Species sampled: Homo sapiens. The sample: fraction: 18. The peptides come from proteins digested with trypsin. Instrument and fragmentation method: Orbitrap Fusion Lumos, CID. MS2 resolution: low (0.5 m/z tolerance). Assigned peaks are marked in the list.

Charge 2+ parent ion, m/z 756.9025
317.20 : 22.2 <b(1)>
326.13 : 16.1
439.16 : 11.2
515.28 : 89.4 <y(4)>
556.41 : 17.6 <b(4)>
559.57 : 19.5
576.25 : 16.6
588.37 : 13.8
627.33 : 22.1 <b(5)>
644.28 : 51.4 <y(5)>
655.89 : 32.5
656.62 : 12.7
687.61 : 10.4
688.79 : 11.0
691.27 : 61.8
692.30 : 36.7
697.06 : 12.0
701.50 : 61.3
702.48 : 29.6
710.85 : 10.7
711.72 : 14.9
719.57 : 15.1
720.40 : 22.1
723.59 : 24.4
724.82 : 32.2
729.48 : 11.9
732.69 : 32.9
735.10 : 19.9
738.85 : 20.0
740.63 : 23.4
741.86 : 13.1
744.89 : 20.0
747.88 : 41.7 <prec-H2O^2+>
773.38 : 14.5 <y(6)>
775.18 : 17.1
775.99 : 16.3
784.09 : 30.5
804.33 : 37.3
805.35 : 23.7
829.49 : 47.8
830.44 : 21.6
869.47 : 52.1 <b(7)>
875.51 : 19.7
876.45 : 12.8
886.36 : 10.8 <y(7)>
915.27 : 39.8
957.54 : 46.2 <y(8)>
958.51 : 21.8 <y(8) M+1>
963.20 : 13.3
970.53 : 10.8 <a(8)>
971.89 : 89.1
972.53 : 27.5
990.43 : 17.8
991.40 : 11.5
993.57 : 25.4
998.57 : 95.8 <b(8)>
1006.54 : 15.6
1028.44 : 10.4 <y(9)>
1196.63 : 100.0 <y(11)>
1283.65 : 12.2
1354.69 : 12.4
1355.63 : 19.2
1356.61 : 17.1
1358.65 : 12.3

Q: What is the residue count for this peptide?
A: Its length is 12 residues.

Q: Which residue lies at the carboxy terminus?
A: Arginine, i.e. R.

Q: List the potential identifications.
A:
  [TMT6plex]-SPAAAIEEPWGR, confident, 99%

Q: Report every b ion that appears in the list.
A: b1, b4, b5, b7 and b8.

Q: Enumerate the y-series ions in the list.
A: y4, y5, y6, y7, y8, y9 and y11.

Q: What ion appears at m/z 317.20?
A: The ion observed at m/z 317.20 is b(1). It represents the first residue (S), charge 1+.